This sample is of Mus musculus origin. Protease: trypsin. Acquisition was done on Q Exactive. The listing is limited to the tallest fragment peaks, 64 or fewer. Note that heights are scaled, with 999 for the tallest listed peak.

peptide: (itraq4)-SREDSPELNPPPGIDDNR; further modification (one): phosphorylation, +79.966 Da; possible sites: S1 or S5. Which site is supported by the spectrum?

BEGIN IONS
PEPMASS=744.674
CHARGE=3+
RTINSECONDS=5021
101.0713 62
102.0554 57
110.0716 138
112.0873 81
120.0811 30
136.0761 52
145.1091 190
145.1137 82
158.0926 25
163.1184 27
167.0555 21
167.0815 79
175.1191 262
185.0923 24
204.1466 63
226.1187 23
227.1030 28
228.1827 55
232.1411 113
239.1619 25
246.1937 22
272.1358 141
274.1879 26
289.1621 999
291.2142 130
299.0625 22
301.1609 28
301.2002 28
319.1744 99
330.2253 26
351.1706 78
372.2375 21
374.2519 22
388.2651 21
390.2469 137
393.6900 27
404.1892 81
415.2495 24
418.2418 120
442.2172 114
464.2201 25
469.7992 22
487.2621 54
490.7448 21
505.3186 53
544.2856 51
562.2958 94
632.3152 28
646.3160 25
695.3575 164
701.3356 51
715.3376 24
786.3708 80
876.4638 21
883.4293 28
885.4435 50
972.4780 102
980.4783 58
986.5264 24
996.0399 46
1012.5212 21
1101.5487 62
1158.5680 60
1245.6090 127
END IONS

The modified site is S5, giving (itraq4)-SREDS(ph)PELNPPPGIDDNR. b1 at 232.1411 and b4 at 632.3152 will fit S5 but will not fit S1.

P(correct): 0.99
Assignments: E immonium 102.0554, R-17 immonium 112.0873, tag ion 145.1091, y1-17 158.0926, y1 175.1191, a1 204.1466, internal PE 227.1030, b1 232.1411, y2-17 272.1358, y2 289.1621, b5-98^2+ 351.1706, y7^2+ 393.6900, y3 404.1892, y8^2+ 442.2172, b7-98^2+ 464.2201, y9^2+ 490.7448, b4 632.3152, b5-98 701.3356, y7 786.3708, y8 883.4293, y9 980.4783